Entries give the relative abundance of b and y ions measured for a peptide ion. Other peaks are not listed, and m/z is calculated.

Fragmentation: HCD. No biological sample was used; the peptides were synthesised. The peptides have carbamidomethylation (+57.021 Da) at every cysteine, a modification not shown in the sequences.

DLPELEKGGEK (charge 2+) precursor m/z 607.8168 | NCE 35
147.113 ... 16 "y1" | 229.118 ... 5 "b2"
276.155 ... 1 "y2" | 326.171 ... 2 "b3"
333.177 ... 1 "y3" | 380.714 ... 1 "y7 2+"
390.198 ... 9 "y4" | 445.235 ... 2 "y8 2+"
455.214 ... 1 "b4" | 493.761 ... 100 "y9 2+"
518.293 ... 9 "y5" | 550.303 ... 3 "y10 2+"
568.298 ... 1 "b5" | 647.336 ... 9 "y6"
760.420 ... 20 "y7" | 889.463 ... 12 "y8"
986.515 ... 21 "y9"

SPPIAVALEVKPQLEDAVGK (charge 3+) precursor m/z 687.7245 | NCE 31
147.113 ... 16 "y1" | 185.092 ... 71 "b2"
204.134 ... 23 "y2" | 282.145 ... 19 "b3"
303.203 ... 7 "y3" | 374.240 ... 9 "y4"
395.229 ... 8 "b4" | 466.266 ... 11 "b5"
478.756 ... 14 "y9 2+" | 489.267 ... 6 "y5"
542.803 ... 8 "y10 2+" | 592.338 ... 4 "y11 2+"
618.309 ... 6 "y6" | 636.372 ... 4 "b7"
656.859 ... 8 "y12 2+" | 713.401 ... 19 "y13 2+"
731.393 ... 5 "y7" | 748.920 ... 25 "y14 2+"
798.454 ... 25 "y15 2+" | 833.972 ... 37 "y16 2+"
890.514 ... 13 "y17 2+" | 939.041 ... 100 "y18 2+"
956.505 ... 47 "y9" | 1084.600 ... 14 "y10"
1183.668 ... 9 "y11" | 1312.711 ... 7 "y12"
1425.795 ... 5 "y13"

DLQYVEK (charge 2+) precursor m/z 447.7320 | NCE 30
147.113 ... 100 "y1" | 229.118 ... 44 "b2"
276.155 ... 62 "y2" | 333.676 ... 2 "y5 2+"
357.177 ... 19 "b3" | 375.224 ... 40 "y3"
520.240 ... 17 "b4" | 538.287 ... 61 "y4"
666.346 ... 44 "y5"

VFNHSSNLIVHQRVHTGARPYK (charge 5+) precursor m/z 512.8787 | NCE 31
147.113 ... 68 "y1" | 247.144 ... 6 "b2"
407.229 ... 27 "y3" | 450.222 ... 8 "b8 2+"
483.932 ... 75 "y12 3+" | 498.246 ... 11 "b4"
506.764 ... 8 "b9 2+" | 511.608 ... 13 "b13 3+"
516.955 ... 100 "y13 3+" | 554.650 ... 50 "y14 3+"
630.359 ... 10 "y16 3+" | 634.367 ... 11 "y5"
656.865 ... 36 "y11 2+" | 688.380 ... 30 "y18 3+"
691.389 ... 22 "y6" | 725.395 ... 56 "y12 2+"
734.066 ... 23 "y19 3+" | 774.929 ... 51 "y13 2+"
786.353 ... 22 "b7" | 899.437 ... 21 "b8"

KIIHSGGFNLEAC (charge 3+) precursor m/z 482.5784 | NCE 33
179.048 ... 100 "y1" | 242.186 ... 1 "b2"
250.086 ... 35 "y2" | 347.206 ... 1 "b7 2+"
355.270 ... 2 "b3" | 379.128 ... 1 "y3"
420.740 ... 4 "b8 2+" | 477.761 ... 34 "b9 2+"
492.329 ... 3 "b4" | 534.303 ... 10 "b10 2+"
579.361 ... 1 "b5" | 598.825 ... 2 "b11 2+"
634.343 ... 1 "b12 2+" | 636.383 ... 1 "b6"
693.404 ... 1 "b7" | 840.473 ... 3 "b8"
954.516 ... 11 "b9" | 1067.600 ... 2 "b10"
1196.642 ... 1 "b11"

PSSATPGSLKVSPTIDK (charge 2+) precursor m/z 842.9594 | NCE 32
147.113 ... 15 "y1" | 185.092 ... 10 "b2"
262.140 ... 13 "y2" | 272.124 ... 24 "b3"
343.161 ... 41 "b4" | 375.224 ... 4 "y3"
444.209 ... 33 "b5" | 573.324 ... 16 "y5"
621.359 ... 27 "y12 2+" | 660.356 ... 18 "y6"
671.882 ... 4 "y13 2+" | 707.401 ... 5 "y14 2+"
750.917 ... 9 "y15 2+" | 769.907 ... 3 "b16 2+"
794.433 ... 6 "y16 2+" | 887.520 ... 12 "y8"
1025.563 ... 4 "b11" | 1112.595 ... 5 "b12"
1144.657 ... 5 "y11" | 1241.710 ... 100 "y12"

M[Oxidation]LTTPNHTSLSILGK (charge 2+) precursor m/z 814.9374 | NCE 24
147.113 ... 22 "y1" | 204.134 ... 57 "y2"
261.127 ... 55 "b2" | 317.218 ... 64 "y3"
463.222 ... 21 "b4" | 517.334 ... 26 "y5"
1166.653 ... 100 "y11" | 1267.700 ... 29 "y12"
1312.657 ... 27 "b12" | 1425.741 ... 56 "b13"

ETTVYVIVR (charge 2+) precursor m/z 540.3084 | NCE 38
175.119 ... 70 "y1" | 231.098 ... 3 "b2"
274.187 ... 8 "y2" | 387.271 ... 21 "y3"
486.340 ... 30 "y4" | 649.403 ... 100 "y5"
748.472 ... 17 "y6" | 849.519 ... 23 "y7"

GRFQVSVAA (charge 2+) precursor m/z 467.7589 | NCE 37
161.092 ... 74 "y2" | 214.130 ... 6 "b2"
245.132 ... 8 "b4 2+" | 338.182 ... 9 "b6 2+"
361.198 ... 6 "b3" | 387.716 ... 2 "b7 2+"
489.257 ... 39 "b4" | 588.325 ... 26 "b5"
675.357 ... 100 "b6" | 774.426 ... 48 "b7"
845.463 ... 9 "b8"

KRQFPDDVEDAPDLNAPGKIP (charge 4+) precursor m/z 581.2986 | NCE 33
116.071 ... 76 "y1" | 229.155 ... 7 "y2"
256.166 ... 37 "y5 2+" | 386.709 ... 8 "b6 2+"
414.271 ... 5 "y4" | 444.222 ... 18 "b7 2+"
493.756 ... 14 "b8 2+" | 511.324 ... 43 "y5"
558.278 ... 21 "b9 2+" | 560.330 ... 12 "b4"
582.361 ... 9 "y6" | 615.791 ... 62 "b10 2+"
651.310 ... 86 "b11 2+" | 699.836 ... 7 "b12 2+"
757.350 ... 100 "b13 2+" | 772.410 ... 10 "b6"
813.892 ... 20 "b14 2+" | 870.913 ... 13 "b15 2+"
887.437 ... 16 "b7" | 906.432 ... 9 "b16 2+"
1230.575 ... 10 "b10" | 1301.612 ... 8 "b11"

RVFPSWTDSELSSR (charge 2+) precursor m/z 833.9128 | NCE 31
175.119 ... 26 "y1" | 256.177 ... 9 "b2"
262.151 ... 3 "y2" | 349.183 ... 4 "y3"
403.245 ... 16 "b3" | 462.267 ... 33 "y4"
587.330 ... 5 "b5" | 632.794 ... 7 "y11 2+"
678.342 ... 100 "y6" | 706.328 ... 6 "y12 2+"
773.409 ... 7 "b6" | 793.369 ... 7 "y7"
874.457 ... 5 "b7" | 894.416 ... 7 "y8"
989.484 ... 72 "b8" | 1076.516 ... 5 "b9"
1080.496 ... 5 "y9" | 1167.528 ... 7 "y10"
1205.559 ... 33 "b10" | 1264.580 ... 20 "y11"
1318.643 ... 13 "b11" | 1405.675 ... 6 "b12"
1411.649 ... 11 "y12" | 1492.707 ... 6 "b13"
1510.717 ... 17 "y13"

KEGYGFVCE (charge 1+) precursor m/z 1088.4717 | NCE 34
258.145 ... 24 "b2" | 308.091 ... 100 "y2"
315.166 ... 17 "b3" | 407.159 ... 49 "y3"
478.230 ... 28 "b4" | 535.251 ... 20 "b5"
554.228 ... 23 "y4" | 611.249 ... 3 "y5"
682.320 ... 76 "b6" | 774.313 ... 6 "y6"
781.388 ... 75 "b7" | 831.334 ... 4 "y7"
960.377 ... 3 "y8"